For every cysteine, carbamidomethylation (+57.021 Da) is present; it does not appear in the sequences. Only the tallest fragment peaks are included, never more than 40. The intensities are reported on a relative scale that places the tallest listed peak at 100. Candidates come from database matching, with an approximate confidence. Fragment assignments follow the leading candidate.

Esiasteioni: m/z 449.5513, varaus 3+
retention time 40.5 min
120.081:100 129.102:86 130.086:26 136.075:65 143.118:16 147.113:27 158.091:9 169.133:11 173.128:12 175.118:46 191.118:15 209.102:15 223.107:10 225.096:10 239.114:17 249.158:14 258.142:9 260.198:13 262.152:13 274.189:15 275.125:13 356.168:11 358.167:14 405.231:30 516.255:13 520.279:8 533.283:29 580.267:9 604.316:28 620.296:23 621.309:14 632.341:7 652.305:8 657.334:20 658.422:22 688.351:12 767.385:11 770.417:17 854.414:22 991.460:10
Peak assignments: 120.081 immonium F, 136.075 immonium Y, 158.091 y1-NH3, 175.118 y1, 191.118 a2, 209.102 int. AH, 225.096 int. HS, 274.189 y2, 275.125 int. HH, 356.168 b3, 405.231 y3, 516.255 y4-NH3, 533.283 y4, 580.267 b5, 604.316 y5, 767.385 y6, 854.414 y7, 991.460 y8
Best match: FAHHSYAQMVR, probability 0.99
PTMs: none | Theoretical neutral mass: 1345.6350 Da | Mass error: -2.2 ppm | Intensity explained: 53% | Cleavages seen: 8 of 10 | Protein's organism: Rattus norvegicus | Residues the ladder does not order: F1-H3

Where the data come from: Source species: Rattus norvegicus. Proteolysis was carried out with trypsin. Run on Q Exactive.